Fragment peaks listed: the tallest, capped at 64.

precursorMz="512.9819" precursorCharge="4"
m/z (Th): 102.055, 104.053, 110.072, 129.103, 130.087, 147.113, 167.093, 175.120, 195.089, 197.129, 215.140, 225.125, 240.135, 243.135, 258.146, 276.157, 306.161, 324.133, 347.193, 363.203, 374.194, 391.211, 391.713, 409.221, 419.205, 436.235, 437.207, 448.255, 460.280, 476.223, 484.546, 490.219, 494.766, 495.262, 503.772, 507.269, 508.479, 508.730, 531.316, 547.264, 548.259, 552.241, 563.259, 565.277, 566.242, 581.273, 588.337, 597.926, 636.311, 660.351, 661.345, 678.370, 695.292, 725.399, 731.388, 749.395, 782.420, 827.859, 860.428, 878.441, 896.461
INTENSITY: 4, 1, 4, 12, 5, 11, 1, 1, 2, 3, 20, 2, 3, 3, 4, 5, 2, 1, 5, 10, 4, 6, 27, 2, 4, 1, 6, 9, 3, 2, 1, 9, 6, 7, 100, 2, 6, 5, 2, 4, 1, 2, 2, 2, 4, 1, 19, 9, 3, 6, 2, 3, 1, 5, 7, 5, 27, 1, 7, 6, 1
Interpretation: EKHADDREKMNEEMMR
Match confidence: 0.99
Monoisotopic mass: 2047.8874 Da
Explained intensity: 16%
Cleavages seen: 8 of 15
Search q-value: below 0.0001
Protein: Membrane protein insertase YidC (yidC, Q72D53)
Protein's organism: Nitratidesulfovibrio vulgaris
Stretches of unproven order: E1-K2, A4-D5, D6-N11
Annotated peaks: 102.055 -> a1 | 104.053 -> imm. M | 110.072 -> imm. H | 175.120 -> y1 | 240.135 -> b2-18 | 258.146 -> b2 | 306.161 -> y2 | 437.207 -> y3 | 490.219 -> y11^3 | 508.479 -> precursor-18^4 | 508.730 -> precursor-17^4 | 552.241 -> y13^3 | 563.259 -> b5-18 | 566.242 -> y4 | 581.273 -> b5 | 597.926 -> y14^3 | 695.292 -> y5 | 827.859 -> y13^2
Looks chimeric with: EIGHGALAEK/2 at m/z 512.78, with 147.113 -> y1 | 243.135 -> b2 | 276.157 -> y2 | 347.193 -> y3 | 460.280 -> y4 | 531.316 -> y5 | 565.277 -> b6 | 588.337 -> y6 | 725.399 -> y7 | 749.395 -> b8 | 782.420 -> y8 | 878.441 -> b9

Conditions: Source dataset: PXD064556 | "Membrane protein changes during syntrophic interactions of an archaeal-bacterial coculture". Organisms in this study: Nitratidesulfovibrio vulgaris str. Hildenborough and Methanococcus maripaludis S2. Sample details: material: whole cells; medium: CCMA medium, anaerobic, 37 °C; time: stationary phase. The proteins were cleaved with trypsin. Instrument = Orbitrap Exploris 480; fragmentation = HCD.